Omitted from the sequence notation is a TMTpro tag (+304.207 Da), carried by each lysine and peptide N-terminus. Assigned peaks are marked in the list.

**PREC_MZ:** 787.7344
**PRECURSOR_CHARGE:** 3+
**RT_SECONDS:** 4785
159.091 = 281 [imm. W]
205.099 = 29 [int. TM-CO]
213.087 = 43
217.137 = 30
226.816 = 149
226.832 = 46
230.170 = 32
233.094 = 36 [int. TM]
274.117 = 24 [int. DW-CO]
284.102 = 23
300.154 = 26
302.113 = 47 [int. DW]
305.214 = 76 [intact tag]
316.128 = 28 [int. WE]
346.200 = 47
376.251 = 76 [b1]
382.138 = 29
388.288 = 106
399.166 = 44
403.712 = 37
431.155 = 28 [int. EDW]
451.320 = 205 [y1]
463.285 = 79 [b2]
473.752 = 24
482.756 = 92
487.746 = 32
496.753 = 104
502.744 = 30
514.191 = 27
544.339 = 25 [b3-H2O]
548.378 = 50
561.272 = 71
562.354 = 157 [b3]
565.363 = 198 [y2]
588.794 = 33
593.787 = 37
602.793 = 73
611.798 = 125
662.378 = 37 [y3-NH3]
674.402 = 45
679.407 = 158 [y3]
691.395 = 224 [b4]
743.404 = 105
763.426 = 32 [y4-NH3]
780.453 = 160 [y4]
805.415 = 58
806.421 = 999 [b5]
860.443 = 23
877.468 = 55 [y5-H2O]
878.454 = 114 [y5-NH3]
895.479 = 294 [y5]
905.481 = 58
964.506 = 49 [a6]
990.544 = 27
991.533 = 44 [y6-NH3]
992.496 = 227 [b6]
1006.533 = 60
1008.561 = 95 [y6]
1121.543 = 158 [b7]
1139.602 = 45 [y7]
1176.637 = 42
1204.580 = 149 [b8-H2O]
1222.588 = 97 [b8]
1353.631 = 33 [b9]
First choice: ASVEDWETMIDTNNK
Est. probability: 99%
Mods: only the fixed ones | Share of listed intensity explained: 71% | Backbone bonds with an ion: 14 of 14 | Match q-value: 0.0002

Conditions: For digestion, trypsin was used. Instrument used: Orbitrap Fusion Lumos.